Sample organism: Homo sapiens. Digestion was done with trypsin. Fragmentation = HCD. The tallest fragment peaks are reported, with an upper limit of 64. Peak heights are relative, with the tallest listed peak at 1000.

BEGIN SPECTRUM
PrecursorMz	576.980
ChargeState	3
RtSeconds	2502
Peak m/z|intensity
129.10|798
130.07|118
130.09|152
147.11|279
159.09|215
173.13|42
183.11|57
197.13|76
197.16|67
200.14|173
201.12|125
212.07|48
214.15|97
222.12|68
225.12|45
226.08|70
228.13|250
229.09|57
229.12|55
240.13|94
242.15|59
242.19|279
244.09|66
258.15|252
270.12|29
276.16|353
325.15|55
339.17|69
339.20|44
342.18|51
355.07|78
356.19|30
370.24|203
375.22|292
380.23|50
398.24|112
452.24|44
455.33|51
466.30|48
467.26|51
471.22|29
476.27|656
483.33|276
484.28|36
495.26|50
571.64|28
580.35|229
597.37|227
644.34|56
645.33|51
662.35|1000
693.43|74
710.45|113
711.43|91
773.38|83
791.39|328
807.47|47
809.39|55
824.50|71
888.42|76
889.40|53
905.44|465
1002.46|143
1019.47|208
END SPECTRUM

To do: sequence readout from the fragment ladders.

The precursor, m/z 576.980 with charge state 3+, has neutral mass 1727.918 Da.

y-ion ladder, read starting at the C-terminus, from H2O plus a proton (19.018):
y1 147.11: +128.09 = K
y2 276.16: +129.05 = E
y3 375.22: +99.06 = V
y4 476.27: +101.05 = T
y5 662.35: +186.08 = W
y6 791.39: +129.04 = E
y7 905.44: +114.05 = N
y8 1019.47: +114.03 = N
Subtracting the last y ion from MH+: 709.46 = a gap (residues unknown)

For the b series, read from the N-terminus and start from a proton (1.007):
b2 242.19: +241.18 = a mass that would fit K + L/I
b3 370.24: +128.05 = Q
b4 483.33: +113.09 = L/I
b5 597.37: +114.04 = N
b6 710.45: +113.08 = L/I
b7 824.50: +114.05 = N

That gives {241.18}QLNLNNEWTVEK; these steps do not settle the rest. I and L are not distinguished.

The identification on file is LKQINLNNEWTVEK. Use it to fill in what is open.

The gap of 241.18 is LK, calculated 241.179.
Peptide mass: 1727.921 Da (calculated).

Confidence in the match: very strong
Labelled peaks: 662.35: y5, 129.10: y1-H2O, 476.27: y4, 905.44: y7, 276.16: y2, 791.39: y6, 375.22: y3, 147.11: y1, 242.19: b2, 483.33: b4, 258.15: y2-H2O, 228.13: internal IN, 580.35: b5-NH3, 597.37: b5, 159.09: imm(W), 1019.47: y8, 370.24: b3, 200.14: internal IN-CO, 130.09: y1-NH3, 1002.46: y8-NH3, 201.12: internal TV, 710.45: b6, 214.15: internal QI-CO, 773.38: y6-H2O, 888.42: y7-NH3, 693.43: b6-NH3, 824.50: b7, 226.08: internal NE-H2O, 244.09: internal NE, 242.15: internal QI, 183.11: internal TV-H2O, 229.09: internal NN, 644.34: y5-H2O, 229.12: internal VE, 455.33: a4, 342.18: internal NLN, 466.30: b4-NH3, 807.47: b7-NH3, 173.13: internal TV-CO, 356.19: internal QIN, 471.22: internal LNNE